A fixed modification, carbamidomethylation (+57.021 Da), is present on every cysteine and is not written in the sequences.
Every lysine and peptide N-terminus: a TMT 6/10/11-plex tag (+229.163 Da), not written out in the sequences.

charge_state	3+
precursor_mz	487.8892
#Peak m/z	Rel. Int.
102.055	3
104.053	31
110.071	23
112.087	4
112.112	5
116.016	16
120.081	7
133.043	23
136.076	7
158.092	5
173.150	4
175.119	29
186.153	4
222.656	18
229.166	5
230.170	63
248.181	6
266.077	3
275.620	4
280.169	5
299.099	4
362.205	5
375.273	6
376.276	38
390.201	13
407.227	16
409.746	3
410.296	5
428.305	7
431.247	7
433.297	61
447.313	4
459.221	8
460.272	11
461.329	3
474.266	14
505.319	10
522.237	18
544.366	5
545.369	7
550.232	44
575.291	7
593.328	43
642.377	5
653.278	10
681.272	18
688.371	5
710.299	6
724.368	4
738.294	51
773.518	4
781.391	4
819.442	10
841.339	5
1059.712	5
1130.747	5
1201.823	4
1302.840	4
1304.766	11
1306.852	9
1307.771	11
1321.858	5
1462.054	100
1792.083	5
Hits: {"CCMGMCGK": "99%"}
Monoisotopic mass: 1460.6472 Da | Explained intensity: 49% | Bonds covered: 7 of 7 | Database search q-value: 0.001 | Source protein: Antileukoproteinase (SLPI, P03973) | Organism: Homo sapiens | Precursor neutral mass: 1460.646 Da
Fragment ions: 376.276 y1 +K | 433.297 y2 +G | 593.328 y3 +C | 724.368 y4 +M | 781.391 y5 +G | 390.201 b1 +C | 550.232 b2 +C | 681.272 b3 +M | 738.294 b4 +G | 362.205 a1 | 522.237 a2 | 653.278 a3 | 710.299 a4 | 104.053 imm(M) | 133.043 imm(C(cam)) | 230.170 cleaved tag

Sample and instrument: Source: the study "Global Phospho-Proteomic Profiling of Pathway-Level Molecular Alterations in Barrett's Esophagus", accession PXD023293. Sampled organism(s): Homo sapiens. Experimental condition: material: esophageal biopsy; multiplexed: Barrett's esophagus, paired adjacent normal and non-Barrett's control biopsies. Protein digestion was performed with trypsin. Instrument for these spectra: Q Exactive HF-X. Multiply charged fragments may be listed at their singly charged m/z, since the data were charge-deconvoluted.